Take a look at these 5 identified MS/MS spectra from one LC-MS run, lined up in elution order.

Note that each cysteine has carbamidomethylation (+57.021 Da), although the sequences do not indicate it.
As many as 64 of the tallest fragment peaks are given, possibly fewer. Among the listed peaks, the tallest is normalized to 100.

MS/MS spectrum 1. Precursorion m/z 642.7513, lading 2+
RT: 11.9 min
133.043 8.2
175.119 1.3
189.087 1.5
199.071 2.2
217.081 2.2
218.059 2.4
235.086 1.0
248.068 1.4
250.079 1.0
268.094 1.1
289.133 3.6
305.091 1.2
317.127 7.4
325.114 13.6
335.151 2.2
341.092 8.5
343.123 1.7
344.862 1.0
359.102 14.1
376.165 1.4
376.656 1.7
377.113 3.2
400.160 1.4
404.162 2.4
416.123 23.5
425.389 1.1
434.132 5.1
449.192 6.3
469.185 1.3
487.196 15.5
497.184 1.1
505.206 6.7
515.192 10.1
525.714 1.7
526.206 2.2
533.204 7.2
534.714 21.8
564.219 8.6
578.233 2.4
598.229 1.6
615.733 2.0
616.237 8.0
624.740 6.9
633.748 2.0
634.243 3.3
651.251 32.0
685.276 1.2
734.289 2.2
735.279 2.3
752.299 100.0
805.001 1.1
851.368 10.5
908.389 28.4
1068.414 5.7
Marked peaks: 175.119 y1, 335.151 y2, 449.192 y3, 564.219 y4, 651.251 y5, 752.299 y6, 376.656 y6^2+, 851.368 y7, 908.389 y8, 1068.414 y9, 534.714 y9^2+, 578.233 y10^2+, 217.081 b2, 377.113 b3, 434.132 b4, 533.204 b5, 317.127 y5-H2O^2+, 734.289 y6-H2O, 735.279 y6-NH3, 525.714 y9-H2O^2+, 199.071 b2-H2O, 359.102 b3-H2O, 416.123 b4-H2O, 515.192 b5-H2O, 616.237 b6-H2O, 189.087 a2, 505.206 a5, 633.748 p-H2O^2+, 218.059 internal CG, 248.068 internal SC, 305.091 internal SCG, 404.162 internal SCGV, 133.043 immonium C(cam)
Best hit: ESCGVTSDNCR [very strong]

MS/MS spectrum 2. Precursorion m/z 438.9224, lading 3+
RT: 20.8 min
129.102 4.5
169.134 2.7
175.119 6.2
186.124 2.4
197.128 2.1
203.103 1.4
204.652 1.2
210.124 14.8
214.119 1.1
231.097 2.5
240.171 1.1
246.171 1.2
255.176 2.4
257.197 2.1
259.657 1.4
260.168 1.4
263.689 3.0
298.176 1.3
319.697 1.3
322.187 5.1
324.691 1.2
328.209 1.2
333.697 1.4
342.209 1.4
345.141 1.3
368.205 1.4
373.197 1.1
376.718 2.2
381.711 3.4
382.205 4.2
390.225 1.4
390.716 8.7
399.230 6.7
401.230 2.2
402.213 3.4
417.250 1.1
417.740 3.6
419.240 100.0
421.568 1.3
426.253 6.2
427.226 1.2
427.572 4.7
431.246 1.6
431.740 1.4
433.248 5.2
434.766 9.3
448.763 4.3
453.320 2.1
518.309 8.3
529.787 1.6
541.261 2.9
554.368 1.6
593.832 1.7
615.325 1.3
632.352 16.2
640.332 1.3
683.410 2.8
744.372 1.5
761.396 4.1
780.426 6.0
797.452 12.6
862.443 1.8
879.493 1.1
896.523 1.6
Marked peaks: 175.119 y1, 322.187 y2, 419.240 y3, 210.124 y3^2+, 518.309 y4, 259.657 y4^2+, 632.352 y5, 761.396 y6, 862.443 y7, 529.787 y9^2+, 593.832 y10^2+, 257.197 b2, 129.102 b2^2+, 453.320 b4, 554.368 b5, 683.410 b6, 342.209 b6^2+, 797.452 b7, 399.230 b7^2+, 896.523 b8, 448.763 b8^2+, 401.230 y3-H2O, 402.213 y3-NH3, 615.325 y5-NH3, 744.372 y6-NH3, 240.171 b2-NH3, 333.697 b6-NH3^2+, 780.426 b7-NH3, 390.225 b7-H2O^2+, 390.716 b7-NH3^2+, 879.493 b8-NH3, 433.248 p-NH3^3+, 169.134 internal PV-CO, 186.124 internal NV-CO, 197.128 internal PV, 203.103 internal TE-CO, 214.119 internal NV, 231.097 internal TE, 298.176 internal PVT, 345.141 internal TEN, 541.261 internal PVTEN, 640.332 internal PVTENV
Best hit: KKPVTENVPFR [very strong]

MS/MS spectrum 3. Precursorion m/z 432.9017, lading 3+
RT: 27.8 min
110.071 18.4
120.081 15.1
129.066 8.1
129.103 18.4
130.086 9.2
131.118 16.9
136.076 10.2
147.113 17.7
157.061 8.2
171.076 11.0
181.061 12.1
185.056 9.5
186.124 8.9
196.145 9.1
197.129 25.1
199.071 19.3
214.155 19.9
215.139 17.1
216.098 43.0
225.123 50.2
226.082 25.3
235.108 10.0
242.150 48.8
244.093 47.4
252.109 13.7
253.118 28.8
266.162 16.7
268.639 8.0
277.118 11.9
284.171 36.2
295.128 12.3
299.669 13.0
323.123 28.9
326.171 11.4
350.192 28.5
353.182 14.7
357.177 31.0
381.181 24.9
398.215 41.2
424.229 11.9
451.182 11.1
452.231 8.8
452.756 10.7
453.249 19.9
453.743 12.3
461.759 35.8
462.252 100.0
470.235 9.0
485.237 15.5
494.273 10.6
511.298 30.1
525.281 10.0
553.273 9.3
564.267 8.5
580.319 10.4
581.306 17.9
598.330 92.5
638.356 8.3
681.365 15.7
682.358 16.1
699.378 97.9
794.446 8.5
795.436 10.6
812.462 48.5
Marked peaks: 147.113 y1, 284.171 y2, 398.215 y3, 511.298 y4, 299.669 y5^2+, 350.192 y6^2+, 812.462 y7, 244.093 b2, 357.177 b3, 485.237 b4, 129.103 y1-H2O, 130.086 y1-NH3, 266.162 y2-H2O, 494.273 y4-NH3, 581.306 y5-NH3, 682.358 y6-NH3, 794.446 y7-H2O, 795.436 y7-NH3, 461.759 y8-H2O^2+, 462.252 y8-NH3^2+, 226.082 b2-H2O, 216.098 a2, 197.129 internal IT-H2O, 214.155 internal LQ-CO, 215.139 internal IT, 242.150 internal LQ, 252.109 internal NH, 110.071 immonium H
Best hit: NELQITSLNHK [very strong]

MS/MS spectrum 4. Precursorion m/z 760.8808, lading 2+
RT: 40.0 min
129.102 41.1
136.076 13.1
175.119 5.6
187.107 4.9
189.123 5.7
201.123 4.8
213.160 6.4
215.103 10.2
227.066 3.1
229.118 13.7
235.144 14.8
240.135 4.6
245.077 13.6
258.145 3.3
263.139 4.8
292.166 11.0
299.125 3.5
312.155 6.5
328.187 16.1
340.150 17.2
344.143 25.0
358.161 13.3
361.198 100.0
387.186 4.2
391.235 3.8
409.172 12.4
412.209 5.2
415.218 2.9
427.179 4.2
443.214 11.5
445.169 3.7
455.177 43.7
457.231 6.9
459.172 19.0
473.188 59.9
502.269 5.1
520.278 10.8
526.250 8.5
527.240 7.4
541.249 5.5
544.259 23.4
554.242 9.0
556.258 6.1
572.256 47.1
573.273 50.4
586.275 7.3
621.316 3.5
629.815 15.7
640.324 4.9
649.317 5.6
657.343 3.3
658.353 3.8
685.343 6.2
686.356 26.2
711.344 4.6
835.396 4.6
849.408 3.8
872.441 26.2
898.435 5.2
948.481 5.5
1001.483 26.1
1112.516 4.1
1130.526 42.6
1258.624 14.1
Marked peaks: 175.119 y1, 361.198 y2, 573.273 y4, 686.356 y5, 872.441 y6, 1001.483 y7, 1130.526 y8, 1258.624 y9, 629.815 y9^2+, 711.344 y10^2+, 263.139 b2, 391.235 b3, 520.278 b4, 649.317 b5, 835.396 b6, 948.481 b7, 556.258 y4-NH3, 1112.516 y8-H2O, 502.269 b4-H2O, 235.144 a2, 240.135 internal KE-H2O, 258.145 internal KE, 292.166 internal YK, 387.186 internal KEE, 445.169 internal EEW, 136.076 immonium Y
Best hit: VYKEEWIPDWR [very strong]

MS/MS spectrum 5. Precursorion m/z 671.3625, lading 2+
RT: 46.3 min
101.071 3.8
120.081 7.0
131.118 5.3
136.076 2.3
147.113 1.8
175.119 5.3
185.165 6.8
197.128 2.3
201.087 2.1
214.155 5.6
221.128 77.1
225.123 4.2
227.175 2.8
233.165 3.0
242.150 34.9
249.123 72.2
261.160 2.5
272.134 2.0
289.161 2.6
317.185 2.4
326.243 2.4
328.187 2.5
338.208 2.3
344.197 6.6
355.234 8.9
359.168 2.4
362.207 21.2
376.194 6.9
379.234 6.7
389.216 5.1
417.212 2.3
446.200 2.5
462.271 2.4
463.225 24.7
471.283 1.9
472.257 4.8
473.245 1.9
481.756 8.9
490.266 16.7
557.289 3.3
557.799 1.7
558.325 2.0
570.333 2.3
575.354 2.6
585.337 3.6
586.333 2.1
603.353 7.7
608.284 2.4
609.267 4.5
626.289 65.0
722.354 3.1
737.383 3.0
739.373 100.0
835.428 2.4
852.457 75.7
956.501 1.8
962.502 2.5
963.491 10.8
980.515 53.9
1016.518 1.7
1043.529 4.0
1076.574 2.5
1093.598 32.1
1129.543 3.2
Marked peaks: 175.119 y1, 289.161 y2, 376.194 y3, 463.225 y4, 626.289 y5, 739.373 y6, 852.457 y7, 980.515 y8, 1093.598 y9, 249.123 b2, 362.207 b3, 490.266 b4, 603.353 b5, 272.134 y2-NH3, 359.168 y3-NH3, 446.200 y4-NH3, 608.284 y5-H2O, 609.267 y5-NH3, 835.428 y7-NH3, 962.502 y8-H2O, 963.491 y8-NH3, 481.756 y8-H2O^2+, 1076.574 y9-NH3, 344.197 b3-H2O, 472.257 b4-H2O, 585.337 b5-H2O, 221.128 a2, 462.271 a4, 575.354 a5, 214.155 internal LQ-CO, 227.175 internal II, 233.165 internal FL-CO, 242.150 internal LQ, 261.160 internal FL, 355.234 internal LQI, 389.216 internal FLQ, 101.071 immonium Q, 120.081 immonium F, 136.076 immonium Y
Best hit: TFLQIIYSSNR [very strong]

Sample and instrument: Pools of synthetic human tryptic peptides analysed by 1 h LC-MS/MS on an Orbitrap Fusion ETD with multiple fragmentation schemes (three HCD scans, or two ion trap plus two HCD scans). The sample: run type: standard. The fragmentation method was HCD. The peptides are synthetic standards.